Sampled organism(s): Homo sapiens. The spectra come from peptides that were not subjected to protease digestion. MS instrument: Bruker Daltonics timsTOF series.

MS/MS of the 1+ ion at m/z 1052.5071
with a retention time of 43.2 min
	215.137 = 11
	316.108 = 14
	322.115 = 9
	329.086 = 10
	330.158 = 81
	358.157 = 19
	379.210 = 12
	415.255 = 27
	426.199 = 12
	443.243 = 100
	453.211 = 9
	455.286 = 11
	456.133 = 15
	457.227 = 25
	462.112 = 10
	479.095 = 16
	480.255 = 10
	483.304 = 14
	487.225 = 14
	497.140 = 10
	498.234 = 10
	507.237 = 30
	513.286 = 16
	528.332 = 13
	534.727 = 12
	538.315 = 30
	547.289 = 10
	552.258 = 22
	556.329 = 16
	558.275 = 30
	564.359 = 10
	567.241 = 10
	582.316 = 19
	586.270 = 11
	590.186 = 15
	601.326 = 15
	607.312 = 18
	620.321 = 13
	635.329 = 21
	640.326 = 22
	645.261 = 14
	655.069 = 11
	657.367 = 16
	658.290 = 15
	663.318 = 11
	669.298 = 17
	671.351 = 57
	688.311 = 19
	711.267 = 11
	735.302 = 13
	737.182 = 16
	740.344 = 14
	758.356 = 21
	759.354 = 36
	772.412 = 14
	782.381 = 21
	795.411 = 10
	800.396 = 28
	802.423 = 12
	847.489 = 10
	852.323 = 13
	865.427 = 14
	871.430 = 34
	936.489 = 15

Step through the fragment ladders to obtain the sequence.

Converting the precursor at m/z 1052.5071 (1+) to neutral mass gives 1051.500 Da.

b ions in order from the N-terminus, measured from a proton (1.007):
b2 215.137: +214.130 = a mass that would fit L/I + T
b3 330.158: +115.021 = D
b4 443.243: +113.085 = L/I
b5 556.329: +113.086 = L/I
b6 671.351: +115.022 = D
b7 800.396: +129.045 = E
b8 871.430: +71.034 = A
Between the last b ion and the whole peptide (MH+ - H2O): 163.07 = Y

Sequence with mass gaps: [214.130 Da]DLLDEAY. Each L may be isoleucine.

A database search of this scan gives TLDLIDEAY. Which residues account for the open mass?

214.130 Da is TL, whose residues add up to 214.132.
Whole peptide: calculated 1051.507 Da, measured 1051.500.

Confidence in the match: 99%
Peak assignments: b2+ at 215.137 | int. DEA at 316.108 | b3+ at 330.158 | int. IDE at 358.157 | a4+ at 415.255 | b4+ at 443.243 | int. LDLI at 455.286 | int. DLID at 457.227 | a5+ at 528.332 | b5-H2O+ at 538.315 | b5+ at 556.329 | b6+ at 671.351 | b7-H2O+ at 782.381 | b7+ at 800.396 | b8+ at 871.430